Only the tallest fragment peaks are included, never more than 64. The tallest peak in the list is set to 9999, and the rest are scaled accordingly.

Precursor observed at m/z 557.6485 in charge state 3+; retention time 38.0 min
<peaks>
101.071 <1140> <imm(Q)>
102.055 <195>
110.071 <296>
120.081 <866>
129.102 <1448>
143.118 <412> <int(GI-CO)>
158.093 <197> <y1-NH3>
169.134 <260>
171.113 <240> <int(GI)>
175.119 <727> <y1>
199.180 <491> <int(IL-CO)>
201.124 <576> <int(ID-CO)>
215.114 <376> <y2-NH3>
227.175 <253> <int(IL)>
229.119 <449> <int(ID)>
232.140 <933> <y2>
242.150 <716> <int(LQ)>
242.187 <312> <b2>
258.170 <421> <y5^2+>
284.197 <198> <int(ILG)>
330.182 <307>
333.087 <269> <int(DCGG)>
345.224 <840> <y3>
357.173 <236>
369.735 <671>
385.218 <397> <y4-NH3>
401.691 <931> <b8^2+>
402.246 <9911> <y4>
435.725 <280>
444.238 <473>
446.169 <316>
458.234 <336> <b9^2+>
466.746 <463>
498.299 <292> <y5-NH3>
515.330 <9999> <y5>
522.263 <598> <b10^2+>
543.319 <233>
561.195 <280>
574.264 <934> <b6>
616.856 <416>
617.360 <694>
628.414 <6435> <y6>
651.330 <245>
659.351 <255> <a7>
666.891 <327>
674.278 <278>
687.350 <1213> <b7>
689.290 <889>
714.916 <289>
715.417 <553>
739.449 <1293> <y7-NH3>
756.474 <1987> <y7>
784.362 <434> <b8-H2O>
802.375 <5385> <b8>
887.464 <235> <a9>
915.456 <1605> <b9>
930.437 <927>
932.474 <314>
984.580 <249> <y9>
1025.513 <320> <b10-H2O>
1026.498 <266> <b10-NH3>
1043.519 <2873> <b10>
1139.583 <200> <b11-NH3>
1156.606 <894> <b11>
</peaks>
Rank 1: IKDCGGIDLQILGIGR
Match probability: 90%
Close rivals: KIDCGGIDLQILGIGR (10%)
These differ by one swap of neighbours.
Modified residues: none
Elemental formula: C72H127N21O22S
Protein match: Glucosamine-6-phosphate deaminase (nagB, B2UN29)
Taxon: Akkermansia muciniphila
Observed mass: 1669.924 Da

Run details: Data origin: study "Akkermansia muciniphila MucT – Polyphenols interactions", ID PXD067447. The origin of the sample is Akkermansia muciniphila ATCC BAA-835. Sample conditions: strain: MucT (ATCC BAA-835); material: cells; medium: basal medium; treatment: vehicle control; time: 21 h. Digestion of the proteins employed trypsin. Mass spectrometer Orbitrap Exploris 480, fragmentation HCD.